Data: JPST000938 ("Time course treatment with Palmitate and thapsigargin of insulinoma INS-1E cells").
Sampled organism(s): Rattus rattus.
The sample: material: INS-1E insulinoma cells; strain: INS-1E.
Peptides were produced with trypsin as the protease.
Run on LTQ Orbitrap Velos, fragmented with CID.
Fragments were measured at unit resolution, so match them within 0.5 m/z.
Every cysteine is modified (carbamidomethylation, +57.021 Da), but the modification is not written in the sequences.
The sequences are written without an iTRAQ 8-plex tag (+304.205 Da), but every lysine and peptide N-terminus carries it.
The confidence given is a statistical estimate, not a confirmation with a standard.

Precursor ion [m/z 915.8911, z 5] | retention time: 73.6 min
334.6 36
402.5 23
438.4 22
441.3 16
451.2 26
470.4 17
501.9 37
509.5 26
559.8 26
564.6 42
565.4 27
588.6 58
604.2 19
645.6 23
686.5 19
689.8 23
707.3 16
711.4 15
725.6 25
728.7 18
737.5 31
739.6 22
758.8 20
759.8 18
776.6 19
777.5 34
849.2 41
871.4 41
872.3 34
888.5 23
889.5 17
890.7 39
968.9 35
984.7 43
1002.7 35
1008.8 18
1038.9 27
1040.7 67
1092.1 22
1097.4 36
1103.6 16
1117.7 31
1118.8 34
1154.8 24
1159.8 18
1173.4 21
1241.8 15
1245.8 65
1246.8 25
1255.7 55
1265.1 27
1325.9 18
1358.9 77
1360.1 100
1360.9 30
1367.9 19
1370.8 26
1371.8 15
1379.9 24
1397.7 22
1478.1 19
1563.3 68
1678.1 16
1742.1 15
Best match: AVITSLLDQIPEM(ox)FADTRETETVFAPVIQAGM(ox)EALK [90%]
Modifications: oxidation on M13 and oxidation on M32
Chemical formula: C189[13C]14H332N48[15N]2O64S2
Monoisotopic mass: 4574.4113 Da
Precursor error: +1.7 ppm
Share of listed intensity explained: 27%
Bonds covered: 12 of 35
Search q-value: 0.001
Precursor neutral mass: 4574.419 Da
Labelled peaks:
451.2	y1
564.6	y2
588.6	b3
728.7	b11++
776.6	b5
968.9	y6
984.7	b7-H2O
1002.7	b7
1117.7	b8
1245.8	b9
1246.8	b9 iso1
1358.9	b10
1367.9	y34+++
1379.9	y10